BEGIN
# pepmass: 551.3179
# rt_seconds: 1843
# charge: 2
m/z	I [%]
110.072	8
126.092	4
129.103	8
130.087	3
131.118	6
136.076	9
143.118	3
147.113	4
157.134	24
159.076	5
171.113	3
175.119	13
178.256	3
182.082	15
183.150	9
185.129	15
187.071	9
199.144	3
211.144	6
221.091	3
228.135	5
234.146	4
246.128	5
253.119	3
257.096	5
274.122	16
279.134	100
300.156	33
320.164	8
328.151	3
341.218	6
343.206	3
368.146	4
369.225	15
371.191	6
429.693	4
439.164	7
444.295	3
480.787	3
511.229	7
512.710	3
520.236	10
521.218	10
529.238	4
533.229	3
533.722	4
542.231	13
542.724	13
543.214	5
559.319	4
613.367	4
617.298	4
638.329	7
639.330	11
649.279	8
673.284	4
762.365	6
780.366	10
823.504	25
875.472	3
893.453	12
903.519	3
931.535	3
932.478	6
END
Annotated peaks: 143.118 = a2, 171.113 = b2, 175.119 = y1, 444.295 = y4, 559.319 = y5, 931.535 = y9
Proposed peptide: VATGTLN[+0.9840]AVVR (tentative, 40%) or anything else (tentative, 60%)
Measured neutral mass: 1100.621 Da

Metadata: Origin (species): Moorella thermoacetica ATCC 39073. Conditions of this sample: strain: ATCC 39073. Protein digestion was performed with trypsin. Which instrument and fragmentation? Orbitrap Fusion Lumos and HCD.